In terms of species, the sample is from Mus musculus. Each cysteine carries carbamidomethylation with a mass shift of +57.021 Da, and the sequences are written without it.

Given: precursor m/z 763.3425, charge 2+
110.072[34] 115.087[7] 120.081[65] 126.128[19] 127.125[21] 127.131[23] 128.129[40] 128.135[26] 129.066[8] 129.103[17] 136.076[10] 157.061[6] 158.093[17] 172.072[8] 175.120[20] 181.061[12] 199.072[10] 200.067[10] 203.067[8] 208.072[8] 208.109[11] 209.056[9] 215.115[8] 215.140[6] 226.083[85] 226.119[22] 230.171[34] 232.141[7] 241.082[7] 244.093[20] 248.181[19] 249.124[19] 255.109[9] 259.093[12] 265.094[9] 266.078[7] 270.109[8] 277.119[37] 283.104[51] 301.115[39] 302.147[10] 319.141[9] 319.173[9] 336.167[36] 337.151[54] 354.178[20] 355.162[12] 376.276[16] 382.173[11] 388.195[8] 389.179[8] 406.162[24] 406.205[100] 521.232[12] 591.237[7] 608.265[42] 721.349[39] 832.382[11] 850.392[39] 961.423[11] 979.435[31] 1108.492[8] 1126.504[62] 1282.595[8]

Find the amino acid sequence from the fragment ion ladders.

Precursor record: m/z 763.3425 | charge 2+ | neutral mass 1524.670 Da.

y series, C-terminal end first, starting from the mass of water plus a proton (19.018):
y1 175.120: +156.102 = R
y2 232.141: +57.021 = G
y3 319.173: +87.032 = S
y4 406.205: +87.032 = S
y5 521.232: +115.027 = a mass that would fit D
y6 608.265: +87.033 = S
y7 721.349: +113.084 = L/I
y8 850.392: +129.043 = E
y9 979.435: +129.043 = E
y10 1126.504: +147.069 = F
y ion 1282.595: +156.091 = a gap (could be R, or G + V, in either order)
Whole peptide (MH+) minus the last y ion: 243.08 = a gap (could be D + Q, or E + N, or G + W, in either order)

b series (read from the N-terminus; start 1.007, a proton):
b2 244.093: +243.086 = a gap (could be D + Q, or E + N, or G + W, in either order)
b3 301.115: +57.022 = G

Between the cleavages of b 301.115 and y 1126.504, by the precursor mass: 99.07 = V

The steps fix [243.086]GVFEELS[115.027]SSGR, where a mass stands for residues that they leave open. L is written for L/I.

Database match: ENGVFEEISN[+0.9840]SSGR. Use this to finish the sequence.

Gap 243.086 -> EN (243.086)
Gap 115.027 -> N[+0.9840] (115.027)
Peptide mass: 1524.669 Da (calculated).

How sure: high, 99%
Fragment ions: 175.12 -> y1; 232.14 -> y2; 319.17 -> y3; 406.21 -> y4; 521.23 -> y5; 608.27 -> y6; 721.35 -> y7; 850.39 -> y8; 979.44 -> y9; 1126.50 -> y10; 1282.60 -> y12; 244.09 -> b2; 301.12 -> b3; 158.09 -> y1-NH3; 215.12 -> y2-NH3; 302.15 -> y3-NH3; 388.20 -> y4-H2O; 389.18 -> y4-NH3; 591.24 -> y6-NH3; 832.38 -> y8-H2O; 961.42 -> y9-H2O; 1108.49 -> y10-H2O; 226.08 -> b2-H2O; 283.10 -> b3-H2O; 382.17 -> b4-H2O; 172.07 -> internal-NG; 203.07 -> internal-SN[+0.9840]; 241.08 -> internal-EE-H2O; 249.12 -> internal-FE-CO; 259.09 -> internal-EE; 277.12 -> internal-FE; 406.16 -> internal-FEE; 120.08 -> Imm-F